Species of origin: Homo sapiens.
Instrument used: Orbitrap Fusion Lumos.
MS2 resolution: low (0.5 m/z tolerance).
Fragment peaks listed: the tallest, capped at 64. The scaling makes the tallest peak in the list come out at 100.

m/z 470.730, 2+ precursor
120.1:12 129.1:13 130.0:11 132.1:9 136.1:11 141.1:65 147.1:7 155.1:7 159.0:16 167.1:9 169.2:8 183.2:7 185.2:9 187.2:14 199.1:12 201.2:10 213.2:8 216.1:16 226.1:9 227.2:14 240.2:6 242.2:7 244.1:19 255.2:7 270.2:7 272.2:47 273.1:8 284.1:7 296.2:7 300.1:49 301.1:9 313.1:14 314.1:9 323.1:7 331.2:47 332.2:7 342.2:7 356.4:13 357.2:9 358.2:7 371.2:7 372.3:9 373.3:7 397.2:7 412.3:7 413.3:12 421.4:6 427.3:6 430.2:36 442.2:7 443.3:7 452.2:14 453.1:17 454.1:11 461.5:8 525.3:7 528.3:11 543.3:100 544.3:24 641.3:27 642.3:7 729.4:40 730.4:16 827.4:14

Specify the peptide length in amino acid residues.
7 residues long.

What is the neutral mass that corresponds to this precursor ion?
A neutral mass of 939.445 Da follows from (m/z − 1.00728) × 2.

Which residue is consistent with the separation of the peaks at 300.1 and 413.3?
Taking the difference yields 113.2, in agreement with leucine or isoleucine (L/I), residue mass 113.1.

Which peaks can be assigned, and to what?
y1-H2O (129.1) | y1 (147.1) | immonium W (159.0) | y2-H3PO4 (216.1) | a2 (272.2) | y2-H2O (296.2) | b2 (300.1) | y3-H3PO4 (331.2) | y3-NH3 (412.3) | b3 (413.3) | y4-H3PO4 (430.2) | y4 (528.3) | y5-H3PO4 (543.3) | y5-H3PO4 M+1 (544.3) | y5 (641.3) | y5 M+1 (642.3) | y6-H3PO4 (729.4) | y6-H3PO4 M+1 (730.4) | y6 (827.4)

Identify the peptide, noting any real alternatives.
IWLVDS(ph)K 0.99

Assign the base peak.
Ion y5-H3PO4 is the peak at m/z 543.3: the last 5 residues (LVDSK), charge 1+ after loss of phosphoric acid.

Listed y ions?
y1, y4, y5 and y6.

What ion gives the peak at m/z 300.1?
The ion b2 gives the peak at m/z 300.1; it corresponds to the first 2 residues (IW), charge 1+.